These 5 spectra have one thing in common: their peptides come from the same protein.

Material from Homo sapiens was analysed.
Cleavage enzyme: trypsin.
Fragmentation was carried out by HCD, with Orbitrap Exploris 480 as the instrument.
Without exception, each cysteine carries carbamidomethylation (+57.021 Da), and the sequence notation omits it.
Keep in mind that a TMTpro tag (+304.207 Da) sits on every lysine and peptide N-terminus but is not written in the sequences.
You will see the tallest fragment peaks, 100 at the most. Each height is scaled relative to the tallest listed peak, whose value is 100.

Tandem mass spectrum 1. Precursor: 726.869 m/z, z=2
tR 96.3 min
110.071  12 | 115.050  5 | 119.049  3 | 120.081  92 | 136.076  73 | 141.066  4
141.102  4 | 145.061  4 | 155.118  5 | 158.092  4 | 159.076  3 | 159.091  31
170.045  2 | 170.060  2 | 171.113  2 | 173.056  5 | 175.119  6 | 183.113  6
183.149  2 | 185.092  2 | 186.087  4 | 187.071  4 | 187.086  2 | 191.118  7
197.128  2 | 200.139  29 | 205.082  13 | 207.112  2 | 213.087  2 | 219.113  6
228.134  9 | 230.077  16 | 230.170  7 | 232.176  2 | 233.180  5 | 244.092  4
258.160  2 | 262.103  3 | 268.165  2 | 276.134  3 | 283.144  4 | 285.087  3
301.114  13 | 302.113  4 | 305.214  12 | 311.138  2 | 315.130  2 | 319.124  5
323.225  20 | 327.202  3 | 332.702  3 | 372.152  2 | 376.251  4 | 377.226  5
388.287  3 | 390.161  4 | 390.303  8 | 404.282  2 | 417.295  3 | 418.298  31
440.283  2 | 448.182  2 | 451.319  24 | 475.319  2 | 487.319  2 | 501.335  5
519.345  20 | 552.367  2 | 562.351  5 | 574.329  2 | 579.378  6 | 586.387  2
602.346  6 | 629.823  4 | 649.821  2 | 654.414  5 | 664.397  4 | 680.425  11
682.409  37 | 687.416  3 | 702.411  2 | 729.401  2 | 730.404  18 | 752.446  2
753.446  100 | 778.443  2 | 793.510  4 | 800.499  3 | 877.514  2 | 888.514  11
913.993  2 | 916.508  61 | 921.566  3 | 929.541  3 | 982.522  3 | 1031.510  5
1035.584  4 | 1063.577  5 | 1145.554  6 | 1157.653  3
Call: LTYAYFAGGDA (0.99)
Fragment ions:
753.446: b(4)+
120.081: imm(F)
136.076: imm(Y)
916.508: b(5)+
682.409: b(3)+
418.298: b(1)+
519.345: b(2)+
230.077: GGD internal
301.114: y(4)-H2O+
205.082: y(2)+
305.214: intact tag
888.514: a(5)+
390.303: a(1)+
191.118: FA-CO internal
219.113: FA internal
173.056: GD internal
501.335: b(2)-H2O+
1063.577: b(6)+
319.124: y(4)+
654.414: a(3)+
115.050: GG internal
283.144: YF-CO internal
187.071: y(2)-H2O+
145.061: GD-CO internal
664.397: b(3)-H2O+
186.087: AGG internal
244.092: y(3)-H2O+
390.161: y(5)+
1035.584: a(6)+
262.103: y(3)+
276.134: FAG internal
311.138: YF internal
372.152: y(5)-H2O+

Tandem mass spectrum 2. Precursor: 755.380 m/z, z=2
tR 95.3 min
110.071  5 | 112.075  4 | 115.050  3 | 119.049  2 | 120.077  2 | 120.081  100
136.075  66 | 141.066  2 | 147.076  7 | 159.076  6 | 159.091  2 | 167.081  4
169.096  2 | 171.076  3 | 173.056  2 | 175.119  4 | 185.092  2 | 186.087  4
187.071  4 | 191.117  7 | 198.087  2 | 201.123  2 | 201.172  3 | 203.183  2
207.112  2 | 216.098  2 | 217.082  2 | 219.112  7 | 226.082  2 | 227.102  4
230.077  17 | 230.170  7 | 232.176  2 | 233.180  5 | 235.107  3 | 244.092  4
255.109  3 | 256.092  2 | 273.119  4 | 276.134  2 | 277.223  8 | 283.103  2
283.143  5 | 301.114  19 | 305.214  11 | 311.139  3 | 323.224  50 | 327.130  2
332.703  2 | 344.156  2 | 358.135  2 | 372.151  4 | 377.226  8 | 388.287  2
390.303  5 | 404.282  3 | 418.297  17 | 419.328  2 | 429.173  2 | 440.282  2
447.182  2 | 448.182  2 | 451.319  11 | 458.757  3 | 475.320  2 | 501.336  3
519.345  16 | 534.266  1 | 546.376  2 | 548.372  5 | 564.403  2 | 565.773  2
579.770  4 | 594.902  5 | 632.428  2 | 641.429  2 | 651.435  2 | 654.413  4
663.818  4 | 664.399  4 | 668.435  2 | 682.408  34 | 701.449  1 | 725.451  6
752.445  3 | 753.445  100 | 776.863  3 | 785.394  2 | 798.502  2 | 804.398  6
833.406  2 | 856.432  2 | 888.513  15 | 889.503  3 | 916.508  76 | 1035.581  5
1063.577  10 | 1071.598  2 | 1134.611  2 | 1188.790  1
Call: LTYAYFAGGDAG (0.99)
Fragment ions:
753.445: b(4)+
120.081: imm(F)
916.508: b(5)+
136.075: imm(Y)
682.408: b(3)+
301.114: y(4)-H2O+
230.077: GGD internal
418.297: b(1)+
519.345: b(2)+
888.513: a(5)+
305.214: intact tag
1063.577: b(6)+
191.117: FA-CO internal
147.076: y(2)+
219.112: FA internal
159.076: DA-CO internal
725.451: a(4)+
390.303: a(1)+
283.143: YF-CO internal
1035.581: a(6)+
187.071: DA internal
654.413: a(3)+
244.092: y(3)-H2O+
664.399: b(3)-H2O+
186.087: AGG internal
501.336: b(2)-H2O+
115.050: GG internal
311.139: YF internal
235.107: YA internal
1134.611: b(7)+
358.135: y(5)-H2O+
173.056: GD internal
429.173: y(6)-H2O+
276.134: FAG internal
447.182: y(6)+
207.112: YA-CO internal

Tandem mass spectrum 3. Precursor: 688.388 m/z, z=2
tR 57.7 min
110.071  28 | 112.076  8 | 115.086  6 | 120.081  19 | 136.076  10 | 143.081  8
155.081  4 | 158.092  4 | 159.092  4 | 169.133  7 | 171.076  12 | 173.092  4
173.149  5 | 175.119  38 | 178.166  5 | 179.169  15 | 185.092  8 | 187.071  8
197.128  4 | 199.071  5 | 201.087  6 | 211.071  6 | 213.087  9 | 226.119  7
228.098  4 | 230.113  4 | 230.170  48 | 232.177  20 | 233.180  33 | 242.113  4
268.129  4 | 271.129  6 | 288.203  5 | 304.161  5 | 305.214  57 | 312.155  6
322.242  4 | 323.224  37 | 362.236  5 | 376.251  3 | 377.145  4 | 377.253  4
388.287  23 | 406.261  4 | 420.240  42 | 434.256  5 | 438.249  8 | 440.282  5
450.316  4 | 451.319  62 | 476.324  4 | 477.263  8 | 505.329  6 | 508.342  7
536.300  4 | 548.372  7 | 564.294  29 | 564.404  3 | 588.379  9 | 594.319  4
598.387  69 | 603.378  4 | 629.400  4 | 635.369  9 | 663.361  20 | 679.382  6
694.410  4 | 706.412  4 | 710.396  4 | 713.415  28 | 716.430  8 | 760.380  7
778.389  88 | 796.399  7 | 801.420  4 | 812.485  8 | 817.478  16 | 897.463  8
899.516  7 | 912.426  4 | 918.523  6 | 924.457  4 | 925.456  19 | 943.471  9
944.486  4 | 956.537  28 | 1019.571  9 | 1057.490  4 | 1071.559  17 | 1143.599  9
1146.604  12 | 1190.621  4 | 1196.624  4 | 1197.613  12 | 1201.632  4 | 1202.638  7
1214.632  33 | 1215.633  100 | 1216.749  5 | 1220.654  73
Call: DGSVDFK (0.99)
Fragment ions:
778.389: b(5)+
598.387: y(2)+
451.319: y(1)+
305.214: intact tag
420.240: b(1)+
564.294: b(3)+
956.537: y(6)+
713.415: y(3)+
663.361: b(4)+
925.456: b(6)+
120.081: imm(F)
635.369: a(4)+
477.263: b(2)+
812.485: y(4)+
897.463: a(6)+
760.380: b(5)-H2O+
899.516: y(5)+
679.382: precursor-H2O++
536.300: a(3)+

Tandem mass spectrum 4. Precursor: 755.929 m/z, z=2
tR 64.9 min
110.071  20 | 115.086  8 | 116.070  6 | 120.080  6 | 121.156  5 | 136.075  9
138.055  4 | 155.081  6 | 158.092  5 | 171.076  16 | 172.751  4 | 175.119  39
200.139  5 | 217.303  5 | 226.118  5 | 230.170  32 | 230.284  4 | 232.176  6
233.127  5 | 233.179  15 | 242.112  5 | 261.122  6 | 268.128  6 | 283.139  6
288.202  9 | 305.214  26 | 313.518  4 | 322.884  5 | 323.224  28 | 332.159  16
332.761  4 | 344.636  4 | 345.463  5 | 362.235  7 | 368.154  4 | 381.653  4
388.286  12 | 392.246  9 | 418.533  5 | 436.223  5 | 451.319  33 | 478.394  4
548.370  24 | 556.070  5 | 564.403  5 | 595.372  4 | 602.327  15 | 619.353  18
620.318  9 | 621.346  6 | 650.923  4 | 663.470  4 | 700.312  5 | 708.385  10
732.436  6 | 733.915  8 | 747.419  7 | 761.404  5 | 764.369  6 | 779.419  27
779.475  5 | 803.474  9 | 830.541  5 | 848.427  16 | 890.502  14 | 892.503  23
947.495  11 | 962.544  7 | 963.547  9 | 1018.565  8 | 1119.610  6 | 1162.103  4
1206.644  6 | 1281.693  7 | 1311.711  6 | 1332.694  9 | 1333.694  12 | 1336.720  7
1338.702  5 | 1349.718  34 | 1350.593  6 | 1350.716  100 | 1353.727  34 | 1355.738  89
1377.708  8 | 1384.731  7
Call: STQSAIPYALR (0.99)
Fragment ions:
175.119: y(1)+
779.419: b(5)+
305.214: intact tag
892.503: b(6)+
619.353: y(5)+
332.159: PYA internal
602.327: y(5)-NH3+
890.502: y(8)+
708.385: b(4)+
136.075: imm(Y)
288.202: y(2)+
803.474: y(7)+
392.246: b(1)+
1018.565: y(9)+
747.419: precursor-NH3++
732.436: y(6)+
1119.610: y(10)+
621.346: b(3)+
158.092: y(1)-NH3+
761.404: b(5)-H2O+

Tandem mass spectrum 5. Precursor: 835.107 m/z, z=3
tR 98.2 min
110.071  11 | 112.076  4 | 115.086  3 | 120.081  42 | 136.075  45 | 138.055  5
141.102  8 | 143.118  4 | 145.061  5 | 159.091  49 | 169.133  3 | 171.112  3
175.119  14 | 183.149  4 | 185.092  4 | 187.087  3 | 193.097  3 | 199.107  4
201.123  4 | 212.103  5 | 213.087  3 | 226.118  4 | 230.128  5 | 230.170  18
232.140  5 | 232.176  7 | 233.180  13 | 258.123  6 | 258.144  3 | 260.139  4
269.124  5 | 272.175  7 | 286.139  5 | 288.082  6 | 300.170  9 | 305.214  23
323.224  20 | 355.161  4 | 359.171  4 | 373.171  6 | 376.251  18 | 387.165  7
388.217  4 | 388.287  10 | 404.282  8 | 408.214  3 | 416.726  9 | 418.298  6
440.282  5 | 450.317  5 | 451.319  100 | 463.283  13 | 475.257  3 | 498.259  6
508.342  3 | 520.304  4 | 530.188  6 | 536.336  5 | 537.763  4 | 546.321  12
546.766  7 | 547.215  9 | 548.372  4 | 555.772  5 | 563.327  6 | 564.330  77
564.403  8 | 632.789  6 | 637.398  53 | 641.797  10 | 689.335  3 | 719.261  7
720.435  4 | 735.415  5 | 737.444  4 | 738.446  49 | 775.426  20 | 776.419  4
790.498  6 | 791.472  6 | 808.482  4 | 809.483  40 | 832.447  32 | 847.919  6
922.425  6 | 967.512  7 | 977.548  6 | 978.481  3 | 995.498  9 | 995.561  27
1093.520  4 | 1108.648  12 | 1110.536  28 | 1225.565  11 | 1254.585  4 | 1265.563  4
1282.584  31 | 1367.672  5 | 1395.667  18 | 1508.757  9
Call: ASTPNGYDN(+0.98)GIIWATWK (0.99)
Fragment ions:
451.319: y(1)+
564.330: b(3)+
637.398: y(2)+
159.091: imm(W)
738.446: y(3)+
136.075: imm(Y)
809.483: y(4)+
832.447: b(6)+
1282.584: b(10)+
1110.536: b(8)+
995.561: y(5)+
305.214: intact tag
775.426: b(5)+
376.251: b(1)+
1395.667: b(11)+
463.283: b(2)+
546.321: b(3)-H2O+
1108.648: y(6)+
1225.565: b(9)+
1508.757: b(12)+
300.170: IW internal
547.215: PNGYD internal
272.175: IW-CO internal
258.123: WA internal
288.082: DN(+0.98)G internal
977.548: y(5)-H2O+
791.472: y(4)-H2O+
230.128: WA-CO internal
536.336: a(3)+
286.139: STP internal
269.124: PNG internal
1367.672: a(11)+
212.103: PN internal
720.435: y(3)-H2O+
1093.520: b(8)-NH3+
359.171: WAT internal
199.107: TP internal
1265.563: b(10)-NH3+
143.118: GI-CO internal
1254.585: a(10)+
171.112: GI internal
978.481: b(7)-NH3+

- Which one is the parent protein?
  Fibrinogen gamma chain (FGG, P02679).

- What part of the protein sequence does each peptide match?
  DGSVDFK (225-231), STQSAIPYALR (263-273), LTYAYFAGGDA (302-312), LTYAYFAGGDAG (302-313), ASTPNGYDNGIIWATWK (383-399).

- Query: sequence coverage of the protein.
  47 of 453 residues, which is 10%.